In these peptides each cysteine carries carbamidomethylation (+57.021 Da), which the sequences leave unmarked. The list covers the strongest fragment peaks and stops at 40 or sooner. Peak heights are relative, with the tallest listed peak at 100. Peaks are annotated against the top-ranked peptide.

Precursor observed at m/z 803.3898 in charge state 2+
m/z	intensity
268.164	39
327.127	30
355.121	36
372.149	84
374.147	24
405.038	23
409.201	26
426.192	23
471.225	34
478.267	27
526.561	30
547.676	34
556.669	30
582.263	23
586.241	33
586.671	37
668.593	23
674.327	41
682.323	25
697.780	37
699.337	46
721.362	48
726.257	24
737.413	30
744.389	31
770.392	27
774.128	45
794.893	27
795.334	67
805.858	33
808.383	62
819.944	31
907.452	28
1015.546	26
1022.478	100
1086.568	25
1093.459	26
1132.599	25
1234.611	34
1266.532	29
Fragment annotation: 478.267 = y4, 808.383 = y8, 907.452 = y9, 1022.478 = y10, 372.149 = b3, 744.389 = y8-CH4SO, 355.121 = b3-NH3
Putative IDs:
#1 QDQVLDVSGADM[Oxidation]LAK - 0.99
Elemental formula: C66H112N18O26S
Calculated monoisotopic mass: 1604.7716 Da
Explained intensity: 26%
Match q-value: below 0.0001

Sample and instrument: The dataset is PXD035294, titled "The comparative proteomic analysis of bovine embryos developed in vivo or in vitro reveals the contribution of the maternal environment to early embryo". Origin (species): Bos taurus. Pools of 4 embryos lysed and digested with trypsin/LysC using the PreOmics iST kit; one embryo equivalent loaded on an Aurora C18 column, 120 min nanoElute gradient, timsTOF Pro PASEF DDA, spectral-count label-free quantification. Experimental condition: material: pool of 4 embryos; time: 4-6 cell stage. Peptides were generated by digestion with trypsin. The spectra were recorded on timsTOF.